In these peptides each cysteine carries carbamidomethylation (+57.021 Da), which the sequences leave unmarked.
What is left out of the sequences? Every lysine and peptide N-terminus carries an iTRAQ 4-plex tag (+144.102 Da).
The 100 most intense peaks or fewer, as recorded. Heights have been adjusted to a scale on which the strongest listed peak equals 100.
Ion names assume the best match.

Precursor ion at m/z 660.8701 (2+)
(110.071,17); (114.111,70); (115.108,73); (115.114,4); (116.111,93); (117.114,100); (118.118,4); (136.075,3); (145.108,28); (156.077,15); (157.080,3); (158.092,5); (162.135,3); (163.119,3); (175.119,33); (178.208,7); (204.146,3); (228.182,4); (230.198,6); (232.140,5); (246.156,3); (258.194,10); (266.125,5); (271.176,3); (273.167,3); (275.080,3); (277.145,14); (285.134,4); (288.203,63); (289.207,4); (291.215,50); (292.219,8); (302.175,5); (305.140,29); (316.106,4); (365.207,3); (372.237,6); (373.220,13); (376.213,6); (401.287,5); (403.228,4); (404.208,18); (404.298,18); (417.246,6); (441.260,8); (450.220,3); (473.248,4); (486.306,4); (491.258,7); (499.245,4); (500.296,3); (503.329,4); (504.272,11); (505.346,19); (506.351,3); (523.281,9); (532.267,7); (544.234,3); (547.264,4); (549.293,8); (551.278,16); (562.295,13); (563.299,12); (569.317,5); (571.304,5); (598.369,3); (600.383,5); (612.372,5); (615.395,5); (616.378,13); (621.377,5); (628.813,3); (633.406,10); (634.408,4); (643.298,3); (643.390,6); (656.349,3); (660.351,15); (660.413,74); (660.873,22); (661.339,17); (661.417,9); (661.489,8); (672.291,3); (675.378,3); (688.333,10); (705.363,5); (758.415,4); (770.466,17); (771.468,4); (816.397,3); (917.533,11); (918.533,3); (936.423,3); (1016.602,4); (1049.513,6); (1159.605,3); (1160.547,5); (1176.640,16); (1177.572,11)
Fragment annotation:
291.22	y1 +K
404.30	y2 +L
505.35	y3 +T
633.41	y4 +Q
770.47	y5 +H
917.53	y6 +F
1016.60	y7 +V
305.14	b1 +C
404.21	b2 +V
551.28	b3 +F
688.33	b4 +H
816.40	b5 +Q
615.40	y4-H2O
616.38	y4-NH3
500.30	y7-NH3(2+)
450.22	b6-H2O(2+)
277.15	a1
376.21	a2
523.28	a3
660.87	p(2+)
110.07	H immonium
145.11	whole tag
114.11	reporter
115.11	reporter
115.11	reporter
116.11	reporter
117.11	reporter
118.12	reporter M+1
292.22	y1 M+1
506.35	y3 M+1
634.41	y4 M+1
771.47	y5 M+1
918.53	y6 M+1
Ranking: {"CVFHQTLK": "very high, 99%"}
PTMs: only the fixed ones; Elemental formula: C54[13C]6H97N15[15N]2O14S; Theoretical neutral mass: 1319.7264 Da; Explained intensity: 56%; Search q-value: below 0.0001; Measured neutral mass: 1319.726 Da

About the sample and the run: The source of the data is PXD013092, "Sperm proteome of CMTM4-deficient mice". This sample is of Mus musculus origin. Conditions of this sample: material: sperm; itraq mix: Cmtm4 knockout and wild type. The proteins were cleaved with trypsin. The data come from Q Exactive.